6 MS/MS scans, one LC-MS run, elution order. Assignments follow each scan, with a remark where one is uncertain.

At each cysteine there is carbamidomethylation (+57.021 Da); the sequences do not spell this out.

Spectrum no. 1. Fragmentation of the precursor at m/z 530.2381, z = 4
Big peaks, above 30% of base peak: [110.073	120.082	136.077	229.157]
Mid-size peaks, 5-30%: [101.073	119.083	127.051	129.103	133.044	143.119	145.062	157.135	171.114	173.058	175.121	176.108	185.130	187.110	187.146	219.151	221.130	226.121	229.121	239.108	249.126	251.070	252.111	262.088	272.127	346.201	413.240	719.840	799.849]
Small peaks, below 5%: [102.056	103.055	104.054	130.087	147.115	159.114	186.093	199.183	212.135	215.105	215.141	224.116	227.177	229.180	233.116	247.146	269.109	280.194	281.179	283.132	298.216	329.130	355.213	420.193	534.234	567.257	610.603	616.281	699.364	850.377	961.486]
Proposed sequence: GDVFTCSVMHEALHNHYT
Chance of being right: 90%
Backbone bonds with an ion: 8 of 17; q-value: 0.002
Peak annotations: 102.056 (y_1-H2O) | 104.054 (immonium M) | 110.073 (immonium H) | 120.082 (immonium F) | 133.044 (immonium C(cam)) | 136.077 (immonium Y) | 145.062 (a_2) | 157.135 (AL-CO internal) | 159.114 (SV-CO internal) | 173.058 (b_2) | 185.130 (AL internal) | 187.110 (SV internal) | 215.105 (DV internal) | 219.151 (VF-CO internal) | 221.130 (FT-CO internal) | 224.116 (HN-CO internal) | 247.146 (VF internal) | 249.126 (FT internal) | 252.111 (HN internal) | 262.088 (TC internal) | 269.109 (MH internal) | 272.127 (b_3) | 283.132 (y_2) | 420.193 (y_3) | 534.234 (y_4) | 567.257 (y_14 3+) | 616.281 (y_15 3+) | 719.840 (y_12 2+) | 799.849 (y_13 2+) | 850.377 (y_14 2+)

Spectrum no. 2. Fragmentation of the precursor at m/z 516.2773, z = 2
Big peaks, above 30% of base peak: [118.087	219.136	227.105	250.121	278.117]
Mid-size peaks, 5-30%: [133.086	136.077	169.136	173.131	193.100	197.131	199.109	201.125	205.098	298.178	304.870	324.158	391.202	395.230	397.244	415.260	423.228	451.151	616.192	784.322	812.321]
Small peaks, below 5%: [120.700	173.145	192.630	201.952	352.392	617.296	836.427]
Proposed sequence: VTITYSKGY
Chance of being right: 35%
Alternatives: another sequence or form 65%
Peak annotations: 136.077 (immonium Y) | 173.131 (a_2) | 201.125 (b_2) | 397.244 (b_4-H2O) | 415.260 (b_4) | 617.296 (y_5)

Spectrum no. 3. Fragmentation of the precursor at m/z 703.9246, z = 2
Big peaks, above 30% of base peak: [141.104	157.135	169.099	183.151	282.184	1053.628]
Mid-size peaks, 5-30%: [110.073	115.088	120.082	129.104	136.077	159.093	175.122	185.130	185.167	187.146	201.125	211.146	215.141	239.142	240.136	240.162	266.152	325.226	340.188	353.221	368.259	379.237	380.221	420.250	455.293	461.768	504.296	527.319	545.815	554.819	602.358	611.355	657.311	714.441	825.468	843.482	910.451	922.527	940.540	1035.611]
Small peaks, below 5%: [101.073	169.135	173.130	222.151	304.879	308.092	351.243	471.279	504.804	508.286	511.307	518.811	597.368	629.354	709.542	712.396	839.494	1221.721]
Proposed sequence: none found

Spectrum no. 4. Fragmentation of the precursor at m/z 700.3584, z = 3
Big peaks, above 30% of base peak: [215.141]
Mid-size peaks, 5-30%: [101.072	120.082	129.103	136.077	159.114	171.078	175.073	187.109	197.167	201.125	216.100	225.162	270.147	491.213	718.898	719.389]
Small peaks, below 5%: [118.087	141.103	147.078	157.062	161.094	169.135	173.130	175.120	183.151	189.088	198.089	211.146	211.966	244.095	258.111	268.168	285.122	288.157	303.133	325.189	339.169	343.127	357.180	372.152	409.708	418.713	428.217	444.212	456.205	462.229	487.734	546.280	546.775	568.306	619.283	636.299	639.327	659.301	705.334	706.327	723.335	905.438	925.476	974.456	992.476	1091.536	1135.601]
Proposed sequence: QSSGLYSLSSVVSVTSSSQPV
Chance of being right: 90%
Backbone bonds with an ion: 6 of 20; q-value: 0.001
Peak annotations: 101.072 (a_1) | 118.087 (y_1) | 136.077 (immonium Y) | 147.078 (SS-CO internal) | 157.062 (SS-H2O internal) | 159.114 (SV-CO internal) | 161.094 (TS-CO internal) | 171.078 (TS-H2O internal) | 173.130 (SL-CO internal) | 175.073 (SS internal) | 187.109 (SV internal) | 189.088 (TS internal) | 198.089 (b_2-H2O) | 201.125 (SL internal) | 215.141 (y_2) | 216.100 (b_2) | 270.147 (SLS-H2O internal) | 285.122 (b_3-H2O) | 288.157 (SLS internal) | 303.133 (b_3) | 325.189 (y_3-H2O) | 343.127 (b_4-NH3) | 619.283 (b_6-NH3) | 636.299 (b_6) | 723.335 (b_7) | 905.438 (b_9-H2O) | 992.476 (b_10-H2O) | 1091.536 (b_11-H2O)

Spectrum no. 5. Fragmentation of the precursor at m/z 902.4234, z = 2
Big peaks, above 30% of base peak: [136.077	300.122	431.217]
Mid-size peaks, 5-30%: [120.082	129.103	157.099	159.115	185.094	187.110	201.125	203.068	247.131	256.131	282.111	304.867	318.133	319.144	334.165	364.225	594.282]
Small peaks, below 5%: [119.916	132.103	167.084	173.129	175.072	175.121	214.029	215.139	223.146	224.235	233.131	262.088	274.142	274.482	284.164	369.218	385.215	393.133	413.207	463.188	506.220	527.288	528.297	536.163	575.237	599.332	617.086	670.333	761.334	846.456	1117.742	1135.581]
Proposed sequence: SVSLTCMINGFYPSDI
Chance of being right: 90%
Backbone bonds with an ion: 7 of 15; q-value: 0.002
Peak annotations: 120.082 (immonium F) | 132.103 (y_1) | 136.077 (immonium Y) | 157.099 (PS-CO internal) | 159.115 (a_2) | 167.084 (PS-H2O internal) | 173.129 (SL-CO internal) | 175.072 (SD-CO internal) | 185.094 (PS internal) | 187.110 (b_2) | 201.125 (SL internal) | 203.068 (SD internal) | 247.131 (y_2) | 256.131 (b_3-H2O) | 262.088 (TC internal) | 274.142 (b_3) | 282.111 (PSD-H2O internal) | 300.122 (PSD internal) | 319.144 (NGF internal) | 334.165 (y_3) | 369.218 (b_4-H2O) | 413.207 (y_4-H2O) | 431.217 (y_4) | 463.188 (YPSD internal) | 594.282 (y_5) | 761.334 (b_7-H2O)

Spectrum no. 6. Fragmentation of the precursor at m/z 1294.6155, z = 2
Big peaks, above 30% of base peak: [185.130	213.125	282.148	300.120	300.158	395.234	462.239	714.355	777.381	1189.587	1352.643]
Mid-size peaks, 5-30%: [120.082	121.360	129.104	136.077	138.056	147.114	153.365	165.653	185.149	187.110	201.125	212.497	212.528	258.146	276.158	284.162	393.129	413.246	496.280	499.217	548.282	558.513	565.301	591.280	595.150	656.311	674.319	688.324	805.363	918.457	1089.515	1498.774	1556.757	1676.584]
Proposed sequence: [Delta:H(2)C(2)]-SVSLTCMINGFYPSDISVEWEK
Chance of being right: 90%
Backbone bonds with an ion: 15 of 21; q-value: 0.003
Peak annotations: 120.082 (immonium F) | 129.104 (y_1-H2O) | 136.077 (immonium Y) | 147.114 (y_1) | 185.130 (a_2) | 187.110 (VS internal) | 201.125 (SL internal) | 213.125 (b_2) | 258.146 (y_2-H2O) | 276.158 (y_2) | 282.148 (b_3-H2O) | 300.120 (PSD internal) | 300.158 (b_3) | 393.129 (TCM internal) | 395.234 (b_4-H2O) | 413.246 (b_4) | 462.239 (y_3) | 496.280 (b_5-H2O) | 591.280 (y_4) | 656.311 (b_6-H2O) | 674.319 (b_6) | 777.381 (y_6) | 805.363 (b_7) | 918.457 (b_8) | 1089.515 (b_10) | 1189.587 (y_10) | 1352.643 (y_11) | 1556.757 (y_13)

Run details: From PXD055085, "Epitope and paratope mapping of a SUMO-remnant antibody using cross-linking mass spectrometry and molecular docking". The material is from Oryctolagus sp. 'Rabbit_OD'. The sample: material: purified SUMO-remnant antibody; treatment: cross-linked with NQTGG peptide (DSS). Protease: trypsin.